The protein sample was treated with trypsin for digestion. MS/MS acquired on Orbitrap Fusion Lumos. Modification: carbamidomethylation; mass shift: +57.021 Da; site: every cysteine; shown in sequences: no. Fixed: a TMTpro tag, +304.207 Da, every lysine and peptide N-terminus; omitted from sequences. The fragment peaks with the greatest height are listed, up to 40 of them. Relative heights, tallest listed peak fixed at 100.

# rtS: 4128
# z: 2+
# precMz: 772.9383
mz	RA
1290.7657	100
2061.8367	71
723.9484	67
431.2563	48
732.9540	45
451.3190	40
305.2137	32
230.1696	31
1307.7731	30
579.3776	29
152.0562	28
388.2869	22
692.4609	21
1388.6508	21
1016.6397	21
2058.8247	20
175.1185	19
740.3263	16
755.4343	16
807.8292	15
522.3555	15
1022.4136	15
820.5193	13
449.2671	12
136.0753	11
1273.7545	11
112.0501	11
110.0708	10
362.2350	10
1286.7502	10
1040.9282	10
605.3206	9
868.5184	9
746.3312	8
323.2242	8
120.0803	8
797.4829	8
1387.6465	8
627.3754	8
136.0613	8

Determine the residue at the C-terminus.
Lysine [K].

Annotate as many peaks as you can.
- y1+ +K, 451.3190
- y2+ +A, 522.3555
- y3+ +G, 579.3776
- y4+ +L, 692.4609
- y5+ +Q, 820.5193
- y7+ +PV, 1016.6397
- b1+ +G, 362.2350
- b2-H3PO4+, 431.2563
- b4-H3PO4+, 627.3754
- b5-H3PO4+, 755.4343
- b6-H3PO4+, 868.5184
- precursor-H3PO4++, 723.9484
- whole tag, 305.2137

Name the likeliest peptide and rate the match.
* GS(ph)PVQLGAK, high

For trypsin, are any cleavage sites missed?
No.

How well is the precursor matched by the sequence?
The computed m/z is 772.9383; the error is therefore 0.0 ppm.